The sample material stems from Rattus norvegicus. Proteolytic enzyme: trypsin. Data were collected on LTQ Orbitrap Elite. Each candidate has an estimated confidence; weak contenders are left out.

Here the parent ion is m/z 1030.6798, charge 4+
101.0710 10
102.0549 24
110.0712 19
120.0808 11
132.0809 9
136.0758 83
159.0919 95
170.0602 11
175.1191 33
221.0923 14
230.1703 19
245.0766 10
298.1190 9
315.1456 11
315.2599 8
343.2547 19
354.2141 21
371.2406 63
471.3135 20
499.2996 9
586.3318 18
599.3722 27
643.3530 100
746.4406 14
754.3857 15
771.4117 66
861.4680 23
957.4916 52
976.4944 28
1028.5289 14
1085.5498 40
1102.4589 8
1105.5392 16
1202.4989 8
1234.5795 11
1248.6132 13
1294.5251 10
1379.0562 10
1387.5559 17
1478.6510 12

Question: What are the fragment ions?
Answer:
ion	m/z
y1	175.1191
y3	371.2406
y4	499.2996
y5	586.3318
y6	643.3530
y7	771.4117
y8	957.4916
y9	1028.5289
y10	1085.5498
y11	1248.6132
b1	343.2547
b2	471.3135
b3	599.3722
b4	746.4406
b5	861.4680
b6	976.4944
b7	1105.5392
b8	1234.5795
b10	1478.6510
b17^2+	1102.4589
b19^2+	1202.4989
y3-17	354.2141
y7-17	754.3857
b21-98^2+	1294.5251
b23-98^2+	1387.5559
a1	315.2599
int(YG)	221.0923
int(DE)	245.0766
int(WQ)	315.1456
Q immonium	101.0710
E immonium	102.0549
H immonium	110.0712
F immonium	120.0808
Y immonium	136.0758
W immonium	159.0919
whole tag	230.1703

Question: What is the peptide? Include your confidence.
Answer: (+229.16)-IQQFDDEEEDEEEGHGSAES(+79.97)DGEYGAWQGSQPVR
Confidence: probable, 90%
Could also be: (+229.16)-IQQFDDEEEDEEEGHGS(+79.97)AESDGEYGAWQGSQPVR [unlikely, 10%]
The fragments leave the site open.

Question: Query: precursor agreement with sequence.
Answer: We calculate m/z 1030.6764, so the error is +3.3 ppm.

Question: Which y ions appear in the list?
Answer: y1, y3, y4, y5, y6, y7, y8, y9, y10 and y11.

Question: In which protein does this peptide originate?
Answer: Protein phosphatase 6, regulatory subunit 1 (Ppp6r1, A0ABK0LTU6), residues 644 to 677.

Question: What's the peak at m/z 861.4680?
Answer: That's b5 at m/z 861.4680, in other words the first 5 residues (IQQFD), charge 1+.